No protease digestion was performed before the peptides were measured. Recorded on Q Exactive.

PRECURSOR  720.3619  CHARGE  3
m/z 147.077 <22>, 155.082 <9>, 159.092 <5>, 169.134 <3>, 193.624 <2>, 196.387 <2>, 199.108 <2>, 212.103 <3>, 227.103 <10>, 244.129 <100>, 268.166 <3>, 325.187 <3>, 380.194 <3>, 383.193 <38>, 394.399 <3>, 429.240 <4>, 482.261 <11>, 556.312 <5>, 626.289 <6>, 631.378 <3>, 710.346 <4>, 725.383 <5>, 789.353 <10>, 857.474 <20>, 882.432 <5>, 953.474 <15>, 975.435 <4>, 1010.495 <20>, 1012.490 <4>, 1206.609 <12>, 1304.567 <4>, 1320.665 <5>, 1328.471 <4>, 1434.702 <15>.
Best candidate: KGEQIYYAGPVNNPGLDVPQ (fairly confident)
Modifications: none; Monoisotopic mass: 2158.0695 Da; Matched intensity: 77%; Observed mass: 2158.064 Da
Peak annotations:
m/z 147.08: y(1)
m/z 155.08: int(GP)
m/z 212.10: int(NP)
m/z 227.10: y(2)-NH3
m/z 244.13: y(2)
m/z 268.17: int(PGL)
m/z 325.19: y(3)-H2O
m/z 383.19: int(PGLD)
m/z 482.26: int(PGLDV)
m/z 556.31: b(5)
m/z 725.38: y(7)
m/z 882.43: b(7)
m/z 953.47: b(8)
m/z 1010.50: b(9)
m/z 1206.61: b(11)
m/z 1320.67: b(12)
m/z 1434.70: b(13)